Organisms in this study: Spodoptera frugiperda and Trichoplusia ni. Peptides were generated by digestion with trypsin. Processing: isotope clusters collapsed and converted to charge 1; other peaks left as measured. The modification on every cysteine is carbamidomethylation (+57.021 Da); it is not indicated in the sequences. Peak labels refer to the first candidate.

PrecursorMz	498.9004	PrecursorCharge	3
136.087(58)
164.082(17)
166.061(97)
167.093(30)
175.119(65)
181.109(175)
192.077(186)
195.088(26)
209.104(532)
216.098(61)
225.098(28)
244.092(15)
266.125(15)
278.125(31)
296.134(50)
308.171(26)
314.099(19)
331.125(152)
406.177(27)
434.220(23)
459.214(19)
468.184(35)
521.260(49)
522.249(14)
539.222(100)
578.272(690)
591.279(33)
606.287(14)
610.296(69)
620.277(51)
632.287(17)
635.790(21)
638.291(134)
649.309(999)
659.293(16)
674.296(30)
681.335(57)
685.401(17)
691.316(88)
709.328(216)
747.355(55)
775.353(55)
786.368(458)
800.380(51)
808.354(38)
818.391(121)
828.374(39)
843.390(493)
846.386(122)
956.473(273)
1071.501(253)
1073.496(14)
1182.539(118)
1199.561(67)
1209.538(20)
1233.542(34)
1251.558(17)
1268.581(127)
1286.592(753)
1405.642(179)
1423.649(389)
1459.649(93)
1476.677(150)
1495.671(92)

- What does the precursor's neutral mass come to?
  1493.679 Da, calculated as (m/z − 1.00728) × 3.

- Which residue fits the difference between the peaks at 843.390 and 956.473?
  It works out to 113.083, which fits leucine or isoleucine (L/I) (residue mass 113.084).

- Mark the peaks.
  internal GH-CO	167.093
y1	175.119
a2	181.109
internal GH	195.088
b2	209.104
internal SQ	216.098
internal HS	225.098
internal QD	244.092
internal GHA	266.125
b3-H2O	278.125
b3	296.134
internal LGH	308.171
internal SQD	331.125
y3	434.220
b9²⁺	459.214
internal HSQD	468.184
b5	539.222
y5	578.272
y11-H2O²⁺	591.279
y6-NH3	632.287
y6	649.309
a7	681.335
b7-H2O	691.316
b7	709.328
y7	786.368
a8	818.391
b8-H2O	828.374
y8	843.390
b8	846.386
y9	956.473
y10	1071.501
y11-NH3	1182.539
y11	1199.561
y12-H2O	1268.581
y12	1286.592
y13-H2O	1405.642
y13	1423.649

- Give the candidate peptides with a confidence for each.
  * AHSQDLGHAGSCVR - 99%

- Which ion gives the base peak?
  m/z 649.309 is identified as y6, representing the last 6 residues (AGSCVR), charge 1+.

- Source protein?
  SFRICE_010347 (SFRICE_010347, A0A2H1WSQ8, Spodoptera frugiperda), residues 1674 to 1687 (shared; other genes: 2).

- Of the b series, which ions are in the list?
  b2, b3, b5, b7, b8 and b9.